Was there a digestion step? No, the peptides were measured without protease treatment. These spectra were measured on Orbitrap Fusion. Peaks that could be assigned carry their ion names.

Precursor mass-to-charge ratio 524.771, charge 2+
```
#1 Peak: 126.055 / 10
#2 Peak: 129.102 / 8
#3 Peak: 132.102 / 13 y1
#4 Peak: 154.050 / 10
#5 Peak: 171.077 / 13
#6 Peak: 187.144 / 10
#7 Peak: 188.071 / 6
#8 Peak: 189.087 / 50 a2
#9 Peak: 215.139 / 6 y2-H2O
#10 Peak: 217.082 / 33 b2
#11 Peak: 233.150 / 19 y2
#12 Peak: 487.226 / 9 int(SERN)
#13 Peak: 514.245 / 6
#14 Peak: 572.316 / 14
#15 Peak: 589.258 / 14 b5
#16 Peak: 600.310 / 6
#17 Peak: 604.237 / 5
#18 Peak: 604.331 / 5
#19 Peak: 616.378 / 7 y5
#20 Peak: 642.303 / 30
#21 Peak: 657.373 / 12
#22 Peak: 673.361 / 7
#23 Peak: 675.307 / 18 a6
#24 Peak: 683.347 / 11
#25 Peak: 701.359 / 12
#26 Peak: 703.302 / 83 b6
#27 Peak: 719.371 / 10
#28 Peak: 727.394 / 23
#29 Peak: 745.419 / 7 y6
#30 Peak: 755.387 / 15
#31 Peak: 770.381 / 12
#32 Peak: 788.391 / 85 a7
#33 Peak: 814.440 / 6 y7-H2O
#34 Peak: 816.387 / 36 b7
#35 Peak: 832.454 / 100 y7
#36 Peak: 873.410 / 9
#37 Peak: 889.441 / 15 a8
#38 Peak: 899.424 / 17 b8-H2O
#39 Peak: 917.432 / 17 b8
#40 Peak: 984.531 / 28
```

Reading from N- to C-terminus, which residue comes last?
L/I (leucine or isoleucine).

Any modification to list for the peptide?
The answer is no.

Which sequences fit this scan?
#1 SESERNITI: 0.99

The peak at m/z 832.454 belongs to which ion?
The peak at m/z 832.454 is the ion y7, which here means the last 7 residues (SERNITI), charge 1+.

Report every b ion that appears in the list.
b2, b5, b6, b7 and b8.

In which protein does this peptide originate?
Trinucleotide repeat-containing gene 6A protein (TNRC6A, Q8NDV7), residues 262 to 270.